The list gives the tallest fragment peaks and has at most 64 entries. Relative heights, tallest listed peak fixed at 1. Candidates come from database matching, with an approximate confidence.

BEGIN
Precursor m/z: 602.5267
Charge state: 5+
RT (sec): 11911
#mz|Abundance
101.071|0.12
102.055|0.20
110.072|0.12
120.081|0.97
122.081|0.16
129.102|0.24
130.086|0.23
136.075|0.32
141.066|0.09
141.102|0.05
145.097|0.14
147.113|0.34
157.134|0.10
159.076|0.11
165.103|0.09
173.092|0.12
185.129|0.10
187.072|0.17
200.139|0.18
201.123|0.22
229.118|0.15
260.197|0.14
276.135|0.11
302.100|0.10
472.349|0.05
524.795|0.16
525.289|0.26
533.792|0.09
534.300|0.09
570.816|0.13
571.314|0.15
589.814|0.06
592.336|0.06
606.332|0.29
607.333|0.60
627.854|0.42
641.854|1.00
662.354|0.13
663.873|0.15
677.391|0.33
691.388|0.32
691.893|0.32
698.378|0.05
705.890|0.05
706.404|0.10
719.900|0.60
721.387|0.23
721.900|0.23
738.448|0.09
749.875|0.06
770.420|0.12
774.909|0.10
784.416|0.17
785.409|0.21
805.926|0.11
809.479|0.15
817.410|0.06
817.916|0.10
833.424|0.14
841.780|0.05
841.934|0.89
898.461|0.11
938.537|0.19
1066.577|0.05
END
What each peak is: 147.113 [y1 +K], 260.197 [y2 +L], 472.349 [y4 +VI], 738.448 [y6 +HE], 809.479 [y7 +A], 938.537 [y8 +E], 1066.577 [y9 +Q], 533.792 [y9 2+], 607.333 [y10 2+ +F], 663.873 [y11 2+ +L], 721.387 [y12 2+ +D], 185.129 [b2 +LA], 570.816 [b9 2+], 606.332 [b10 2+ +A], 641.854 [b11 2+ +A], 691.388 [b12 2+ +V], 719.900 [b13 2+ +G], 784.416 [b14 2+ +E], 841.934 [b15 2+ +D], 129.102 [y1-H2O], 130.086 [y1-NH3], 524.795 [y9-H2O 2+], 525.289 [y9-NH3 2+], 833.424 [b15-NH3 2+], 157.134 [a2], 145.097 [int. AT-CO], 159.076 [int. GE-CO], 173.092 [int. AT], 187.072 [int. GE], 201.123 [int. VE-CO], 229.118 [int. VE], 276.135 [int. FQ], 302.100 [int. GED], 101.071 [immonium Q], 102.055 [immonium E], 110.072 [immonium H], 120.081 [immonium F], 571.314 [b9 2+ iso1], 691.893 [b12 2+ iso1]
Best hit: LATWRQRVEAAVGEDLFQEAHEVILK
Match probability: 0.99
Chemical formula: C135H214N38O40
Precursor error: +3.0 ppm
Explained intensity: 75%
From protein: Glutathione S-transferase theta-1 (GSTT1, P30711)
Species: Homo sapiens
Neutral mass: 3007.597 Da

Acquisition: organism=Homo sapiens. Recorded for this sample: method: Q Exactive, LC-MS/MS. Cleavage enzyme: trypsin. Fragmentation = HCD.